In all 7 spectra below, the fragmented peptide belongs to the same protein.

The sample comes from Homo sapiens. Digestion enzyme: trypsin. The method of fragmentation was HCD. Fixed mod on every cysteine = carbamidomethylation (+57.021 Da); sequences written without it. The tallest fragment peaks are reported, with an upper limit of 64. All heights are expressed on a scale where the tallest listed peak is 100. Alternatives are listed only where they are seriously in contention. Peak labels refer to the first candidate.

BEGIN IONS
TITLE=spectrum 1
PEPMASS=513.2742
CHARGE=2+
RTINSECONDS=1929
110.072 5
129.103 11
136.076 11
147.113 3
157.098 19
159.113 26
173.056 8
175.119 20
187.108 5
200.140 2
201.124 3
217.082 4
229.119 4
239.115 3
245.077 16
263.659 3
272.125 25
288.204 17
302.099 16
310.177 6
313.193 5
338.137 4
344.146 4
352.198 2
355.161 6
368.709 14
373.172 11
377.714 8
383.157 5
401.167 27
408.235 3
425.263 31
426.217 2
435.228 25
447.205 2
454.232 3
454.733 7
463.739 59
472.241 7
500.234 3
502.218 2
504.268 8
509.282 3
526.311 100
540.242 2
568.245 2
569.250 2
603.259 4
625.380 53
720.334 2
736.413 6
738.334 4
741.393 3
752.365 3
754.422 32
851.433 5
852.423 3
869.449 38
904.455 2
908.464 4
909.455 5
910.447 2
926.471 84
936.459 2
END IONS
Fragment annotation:
m/z 110.072: Imm-H
m/z 129.103: a2
m/z 157.098: b2
m/z 173.056: int(GD)
m/z 175.119: y1
m/z 201.124: int(VT)
m/z 217.082: int(DQ(deam)-CO)
m/z 229.119: int(Q(deam)V)
m/z 239.115: int(TH)
m/z 245.077: int(DQ(deam))
m/z 263.659: y4(2+)
m/z 272.125: b3
m/z 288.204: y2
m/z 302.099: int(GDQ(deam))
m/z 313.193: y5(2+)
m/z 344.146: int(DQ(deam)V)
m/z 352.198: int(THI)
m/z 368.709: y6-H2O(2+)
m/z 373.172: a4
m/z 377.714: y6(2+)
m/z 383.157: b4-H2O
m/z 401.167: b4
m/z 408.235: y3-NH3
m/z 425.263: y3
m/z 426.217: b8(2+)
m/z 435.228: y7(2+)
m/z 454.733: y8-H2O(2+)
m/z 463.739: y8(2+)
m/z 472.241: a5
m/z 500.234: b5
m/z 504.268: precursor-H2O(2+)
m/z 509.282: y4-NH3
m/z 526.311: y4
m/z 625.380: y5
m/z 720.334: b7-H2O
m/z 736.413: y6-H2O
m/z 754.422: y6
m/z 851.433: b8
m/z 852.423: y7-NH3
m/z 869.449: y7
m/z 908.464: y8-H2O
m/z 926.471: y8
What it could be:
- VGDQ(deam)VTHIR	99%

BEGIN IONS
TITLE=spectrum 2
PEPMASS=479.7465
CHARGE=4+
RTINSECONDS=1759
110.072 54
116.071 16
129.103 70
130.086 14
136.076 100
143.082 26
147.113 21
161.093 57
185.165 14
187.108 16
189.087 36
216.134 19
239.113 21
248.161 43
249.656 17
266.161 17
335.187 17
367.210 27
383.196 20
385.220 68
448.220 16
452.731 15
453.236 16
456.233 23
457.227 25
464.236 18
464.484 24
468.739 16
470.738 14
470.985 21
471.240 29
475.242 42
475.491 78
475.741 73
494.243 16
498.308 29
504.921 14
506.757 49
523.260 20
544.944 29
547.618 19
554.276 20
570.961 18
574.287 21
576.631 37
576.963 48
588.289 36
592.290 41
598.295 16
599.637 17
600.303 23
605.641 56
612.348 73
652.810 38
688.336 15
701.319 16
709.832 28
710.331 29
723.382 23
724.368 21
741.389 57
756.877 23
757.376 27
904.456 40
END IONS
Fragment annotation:
m/z 110.072: Imm-H
m/z 116.071: y2-NH3(2+)
m/z 129.103: y1-H2O
m/z 130.086: y1-NH3
m/z 136.076: Imm-Y
m/z 147.113: y1
m/z 161.093: a2
m/z 189.087: b2
m/z 216.134: int(SK)
m/z 239.113: int(HT)
m/z 248.161: y2
m/z 249.656: y4(2+)
m/z 266.161: int(KH)
m/z 335.187: b6(2+)
m/z 367.210: y3-H2O
m/z 385.220: y3
m/z 448.220: b8-H2O(2+)
m/z 452.731: y7(2+)
m/z 453.236: y7(2+)+i
m/z 457.227: b8(2+)
m/z 475.242: precursor-H2O(4+)
m/z 475.491: precursor-NH3(4+)
m/z 475.741: precursor-NH3(4+)+i
m/z 498.308: y4
m/z 504.921: y12(3+)
m/z 506.757: b9(2+)
m/z 523.260: b5-H2O
m/z 547.618: y13(3+)
m/z 576.631: y14(3+)
m/z 576.963: y14(3+)+i
m/z 588.289: b10(2+)
m/z 605.641: y15(3+)
m/z 612.348: y5
m/z 652.810: b11(2+)
m/z 701.319: b12-NH3(2+)
m/z 709.832: b12(2+)
m/z 710.331: b12(2+)+i
m/z 723.382: y6-H2O
m/z 724.368: y6-NH3
m/z 741.389: y6
m/z 756.877: y12(2+)
m/z 757.376: b13-H2O(2+)
m/z 904.456: y7
What it could be:
- TSSKHKEDVYENLHTK	99%

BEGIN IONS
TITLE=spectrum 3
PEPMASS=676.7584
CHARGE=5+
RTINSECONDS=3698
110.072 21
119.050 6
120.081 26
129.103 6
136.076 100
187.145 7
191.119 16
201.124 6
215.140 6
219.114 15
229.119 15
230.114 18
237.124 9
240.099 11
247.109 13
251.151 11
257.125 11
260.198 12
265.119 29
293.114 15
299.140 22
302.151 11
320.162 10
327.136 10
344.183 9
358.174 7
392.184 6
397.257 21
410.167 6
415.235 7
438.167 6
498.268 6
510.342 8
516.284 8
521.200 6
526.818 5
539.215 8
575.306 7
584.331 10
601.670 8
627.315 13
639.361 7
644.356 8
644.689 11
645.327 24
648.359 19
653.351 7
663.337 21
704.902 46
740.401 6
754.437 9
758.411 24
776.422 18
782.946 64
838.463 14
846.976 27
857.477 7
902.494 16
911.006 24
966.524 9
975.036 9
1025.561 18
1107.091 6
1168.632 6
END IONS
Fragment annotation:
m/z 110.072: Imm-H
m/z 120.081: Imm-F
m/z 129.103: y1-H2O
m/z 136.076: Imm-Y
m/z 187.145: int(TL-CO)
m/z 191.119: a2
m/z 201.124: int(VE-CO)
m/z 215.140: int(TL)
m/z 219.114: b2
m/z 229.119: int(VE)
m/z 230.114: int(TQ)
m/z 237.124: int(YT-CO)
m/z 247.109: int(YT-H2O)
m/z 251.151: int(IH)
m/z 257.125: int(QQ)
m/z 260.198: y2
m/z 265.119: int(YT)
m/z 293.114: int(EY)
m/z 299.140: int(YY-CO)
m/z 302.151: b3-H2O
m/z 320.162: b3
m/z 327.136: int(YY)
m/z 344.183: int(LTE)
m/z 358.174: int(TQQ)
m/z 392.184: int(VEY)
m/z 397.257: y3
m/z 415.235: b4-H2O
m/z 510.342: y4
m/z 516.284: b5-H2O
m/z 526.818: y9(2+)
m/z 584.331: y10(2+)
m/z 645.327: b6-H2O
m/z 648.359: y11(2+)
m/z 663.337: b6
m/z 704.902: y12(2+)
m/z 754.437: y13(2+)
m/z 758.411: b7-H2O
m/z 776.422: b7
m/z 782.946: y14(2+)
m/z 838.463: y15-NH3(2+)
m/z 846.976: y15(2+)
m/z 857.477: b8-H2O
m/z 902.494: y16-NH3(2+)
m/z 911.006: y16(2+)
m/z 966.524: y17-NH3(2+)
m/z 975.036: y17(2+)
m/z 1025.561: y18(2+)
m/z 1107.091: y19(2+)
What it could be:
- FATLTELVEYYTQQQGVLQDRDGTIIHLK	99%

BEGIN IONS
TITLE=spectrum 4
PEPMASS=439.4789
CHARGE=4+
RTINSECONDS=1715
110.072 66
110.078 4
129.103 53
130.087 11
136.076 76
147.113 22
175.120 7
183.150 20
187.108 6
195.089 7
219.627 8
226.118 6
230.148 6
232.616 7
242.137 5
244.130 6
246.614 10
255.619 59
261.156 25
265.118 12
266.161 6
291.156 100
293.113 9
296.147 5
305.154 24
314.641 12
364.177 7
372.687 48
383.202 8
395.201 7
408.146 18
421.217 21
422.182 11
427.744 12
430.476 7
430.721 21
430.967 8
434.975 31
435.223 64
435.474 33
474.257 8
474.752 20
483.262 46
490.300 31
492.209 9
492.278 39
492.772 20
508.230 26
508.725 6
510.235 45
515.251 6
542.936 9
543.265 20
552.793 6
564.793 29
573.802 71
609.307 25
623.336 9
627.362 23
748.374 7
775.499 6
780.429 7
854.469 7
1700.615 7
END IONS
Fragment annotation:
m/z 110.072: Imm-H
m/z 129.103: y1-H2O
m/z 130.087: y1-NH3
m/z 136.076: Imm-Y
m/z 147.113: y1
m/z 230.148: int(TK)
m/z 244.130: y2-NH3
m/z 246.614: b4-H2O(2+)
m/z 255.619: b4(2+)
m/z 261.156: y2
m/z 265.118: int(YE-CO)
m/z 266.161: b2
m/z 293.113: int(YE)
m/z 296.147: b5-H2O(2+)
m/z 305.154: b5(2+)
m/z 395.201: b3
m/z 427.744: y7(2+)
m/z 434.975: precursor-H2O(4+)
m/z 435.223: precursor-NH3(4+)
m/z 435.474: precursor-NH3(4+)+i
m/z 483.262: y8-H2O(2+)
m/z 490.300: y4
m/z 508.230: b8(2+)
m/z 510.235: b4
m/z 564.793: y9-H2O(2+)
m/z 573.802: y9(2+)
m/z 609.307: b5
m/z 623.336: y10(2+)
m/z 627.362: y5
What it could be:
- HKEDVYENLHTKNK	99%

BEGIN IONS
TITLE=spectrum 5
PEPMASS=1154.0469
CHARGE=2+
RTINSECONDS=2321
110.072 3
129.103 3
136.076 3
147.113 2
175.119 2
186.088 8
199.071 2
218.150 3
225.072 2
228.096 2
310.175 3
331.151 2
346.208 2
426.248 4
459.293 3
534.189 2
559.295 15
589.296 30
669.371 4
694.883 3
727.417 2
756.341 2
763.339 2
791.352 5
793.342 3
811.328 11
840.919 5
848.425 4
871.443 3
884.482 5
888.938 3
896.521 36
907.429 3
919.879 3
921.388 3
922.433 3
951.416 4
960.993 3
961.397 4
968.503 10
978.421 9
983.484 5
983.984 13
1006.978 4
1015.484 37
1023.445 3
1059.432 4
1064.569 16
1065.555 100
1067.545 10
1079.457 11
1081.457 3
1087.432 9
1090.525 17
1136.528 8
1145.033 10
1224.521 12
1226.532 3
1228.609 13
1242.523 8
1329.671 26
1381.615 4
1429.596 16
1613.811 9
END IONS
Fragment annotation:
m/z 110.072: Imm-H
m/z 129.103: y1-H2O
m/z 136.076: Imm-Y
m/z 147.113: y1
m/z 186.088: b2
m/z 218.150: y2
m/z 426.248: y4
m/z 669.371: y6
m/z 871.443: y8
m/z 888.938: y16(2+)
m/z 961.397: b9-NH3
m/z 968.503: y9
m/z 978.421: b9
m/z 1065.555: y10
m/z 1079.457: b10
m/z 1145.033: precursor-H2O(2+)
m/z 1224.521: b11-H2O
m/z 1228.609: y11
m/z 1242.523: b11
m/z 1329.671: y12
m/z 1613.811: y15
What it could be:
- GQESEYGNITYPPAMKN(deam)AHAK	99%

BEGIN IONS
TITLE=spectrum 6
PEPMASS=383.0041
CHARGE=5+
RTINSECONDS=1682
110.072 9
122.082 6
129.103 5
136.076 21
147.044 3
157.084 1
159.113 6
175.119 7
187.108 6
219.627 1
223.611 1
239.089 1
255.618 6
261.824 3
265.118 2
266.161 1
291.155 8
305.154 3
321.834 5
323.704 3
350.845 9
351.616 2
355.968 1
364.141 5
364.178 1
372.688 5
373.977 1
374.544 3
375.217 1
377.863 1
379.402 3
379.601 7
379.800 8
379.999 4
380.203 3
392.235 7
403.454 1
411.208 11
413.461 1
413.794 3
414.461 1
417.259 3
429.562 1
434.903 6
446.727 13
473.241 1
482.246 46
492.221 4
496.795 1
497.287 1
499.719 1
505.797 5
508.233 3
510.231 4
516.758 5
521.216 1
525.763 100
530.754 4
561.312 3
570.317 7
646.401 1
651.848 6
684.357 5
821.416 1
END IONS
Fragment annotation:
m/z 110.072: Imm-H
m/z 136.076: Imm-Y
m/z 175.119: y1
m/z 255.618: b4(2+)
m/z 261.824: y6(3+)
m/z 266.161: b2
m/z 305.154: b5(2+)
m/z 323.704: y5(2+)
m/z 379.402: precursor-H2O(5+)
m/z 379.601: precursor-NH3(5+)
m/z 379.800: precursor-NH3(5+)+i
m/z 379.999: precursor-NH3(5+)+2i
m/z 380.203: precursor-NH3(5+)+3i
m/z 392.235: y6(2+)
m/z 417.259: y3
m/z 434.903: y10(3+)
m/z 492.221: b4-H2O
m/z 496.795: y8-H2O(2+)
m/z 497.287: y8-NH3(2+)
m/z 499.719: b8-NH3(2+)
m/z 505.797: y8(2+)
m/z 508.233: b8(2+)
m/z 510.231: b4
m/z 561.312: y9-H2O(2+)
m/z 570.317: y9(2+)
m/z 646.401: y5
m/z 651.848: y10(2+)
What it could be:
- HKEDVYENLHTKNKR	99%

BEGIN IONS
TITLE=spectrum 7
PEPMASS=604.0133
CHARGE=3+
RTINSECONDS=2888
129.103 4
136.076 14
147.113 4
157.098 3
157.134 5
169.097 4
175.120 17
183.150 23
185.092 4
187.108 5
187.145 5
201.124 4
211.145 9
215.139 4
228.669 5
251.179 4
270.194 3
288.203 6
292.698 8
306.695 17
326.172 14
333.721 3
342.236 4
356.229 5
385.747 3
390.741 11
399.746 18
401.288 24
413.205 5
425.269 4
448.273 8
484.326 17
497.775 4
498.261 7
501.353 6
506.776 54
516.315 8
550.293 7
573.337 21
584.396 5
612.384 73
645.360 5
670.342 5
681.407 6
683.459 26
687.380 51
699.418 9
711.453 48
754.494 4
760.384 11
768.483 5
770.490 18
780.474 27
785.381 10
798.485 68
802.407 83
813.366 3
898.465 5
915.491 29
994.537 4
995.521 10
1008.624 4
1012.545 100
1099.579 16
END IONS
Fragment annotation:
m/z 157.098: int(SP-CO)
m/z 169.097: int(VS-H2O)
m/z 175.120: y1
m/z 183.150: int(PL-CO)
m/z 185.092: int(SP)
m/z 187.108: int(VS)
m/z 187.145: int(TL-CO)
m/z 211.145: int(PL)
m/z 215.139: int(TL)
m/z 270.194: b2
m/z 288.203: y2
m/z 306.695: b5(2+)
m/z 326.172: int(PLD)
m/z 356.229: b6(2+)
m/z 390.741: b7-H2O(2+)
m/z 399.746: b7(2+)
m/z 401.288: y3
m/z 413.205: int(SPLD)
m/z 448.273: b8(2+)
m/z 484.326: b4
m/z 497.775: y9-H2O(2+)
m/z 498.261: y9-NH3(2+)
m/z 506.776: y9(2+)
m/z 516.315: y4
m/z 550.293: y10(2+)
m/z 573.337: y5
m/z 612.384: b5
m/z 683.459: a6
m/z 687.380: y6
m/z 711.453: b6
m/z 770.490: a7
m/z 780.474: b7-H2O
m/z 785.381: y7-NH3
m/z 798.485: b7
m/z 802.407: y7
m/z 898.465: y8-NH3
m/z 915.491: y8
m/z 994.537: y9-H2O
m/z 995.521: y9-NH3
m/z 1008.624: b9
m/z 1012.545: y9
m/z 1099.579: y10
What it could be:
- LRTLQVSPLDNGDLIR	99%

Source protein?
Tyrosine-protein phosphatase non-receptor type 6 (PTPN6, P29350).

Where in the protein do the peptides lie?
VGDQVTHIR (45-53), FATLTELVEYYTQQQGVLQDRDGTIIHLK (69-97), LRTLQVSPLDNGDLIR (392-407), GQESEYGNITYPPAMKNAHAK (531-551), TSSKHKEDVYENLHTK (555-570), HKEDVYENLHTKNK (559-572), HKEDVYENLHTKNKR (559-573).

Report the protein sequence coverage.
They cover 16% of the protein, 94 of its 595 residues.